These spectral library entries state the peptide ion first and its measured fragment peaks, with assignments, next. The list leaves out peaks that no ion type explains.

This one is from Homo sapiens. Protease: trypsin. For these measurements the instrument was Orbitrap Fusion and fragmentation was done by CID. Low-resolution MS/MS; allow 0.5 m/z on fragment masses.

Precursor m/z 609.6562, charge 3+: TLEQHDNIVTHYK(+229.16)
(215.21, 0.284) (b2)
(338.73, 0.346) (y3^2)
(376.21, 0.669) (y1)
(389.22, 0.316) (y4^2)
(438.85, 0.357) (y5^2)
(538.37, 0.790) (y11^3)
(552.26, 0.419) (y7^2)
(576.09, 0.572) (y12^3 or b10^2)
(676.38, 0.295) (y3)
(678.48, 0.882) (y9^2)
(742.30, 1.000) (y10^2)
(777.41, 0.416) (y4)
(806.92, 0.864) (y11^2)
(876.31, 0.286) (y5)
(951.54, 0.317) (b8)
(1050.45, 0.300) (b9)
Chance of being right: 99%

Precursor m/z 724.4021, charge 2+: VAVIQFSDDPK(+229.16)
(270.18, 0.110) (b3)
(376.27, 0.224) (y1)
(383.28, 0.120) (b4)
(473.31, 1.000) (y2)
(511.27, 0.179) (b5)
(533.25, 0.192) (y7^2)
(588.29, 0.296) (y3)
(589.78, 0.326) (y8^2)
(630.33, 0.112) (a6 or y9-H2O^2)
(639.25, 0.178) (y9^2)
(658.34, 0.312) (b6)
(659.36, 0.129) (b6+i)
(703.31, 0.360) (y4)
(715.20, 0.352) (p-H2O^2)
(745.36, 0.126) (b7)
(790.37, 0.632) (y5)
(860.38, 0.230) (b8)
(937.38, 0.567) (y6)
(975.40, 0.569) (b9)
(1048.45, 0.173) (y7-NH3)
(1065.44, 0.337) (y7)
(1178.54, 0.135) (y8)
Chance of being right: 99%

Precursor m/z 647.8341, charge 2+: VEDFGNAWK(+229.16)
(376.20, 0.785) (y1)
(476.18, 0.150) (y6^2)
(562.23, 1.000) (y2)
(563.20, 0.159) (y2+i)
(633.32, 0.437) (y3)
(638.83, 0.514) (p-H2O^2)
(716.19, 0.380) (b7-NH3)
(733.21, 0.322) (b7)
(734.21, 0.134) (b7+i)
(804.35, 0.367) (y5)
(919.34, 0.335) (b8)
(951.47, 0.209) (y6)
(1066.50, 0.154) (y7)
Chance of being right: 99%

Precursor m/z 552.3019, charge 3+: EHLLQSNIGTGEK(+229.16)
(332.17, 0.103) (y4^2)
(376.23, 0.144) (y1)
(417.23, 0.074) (y6^2)
(468.26, 0.109) (b8^2)
(505.27, 0.099) (y2)
(517.97, 0.081) (y8^2)
(538.42, 0.210) (b10-H2O^2)
(546.38, 1.000) (p-H2O^3)
(562.24, 0.168) (y3)
(566.94, 0.091) (b11-H2O^2)
(621.35, 0.076) (b5)
(631.32, 0.143) (b12-H2O^2)
(640.16, 0.075) (b12^2)
(702.27, 0.078) (y5-H2O)
(720.31, 0.149) (y5)
(992.38, 0.092) (b9)
Chance of being right: 99%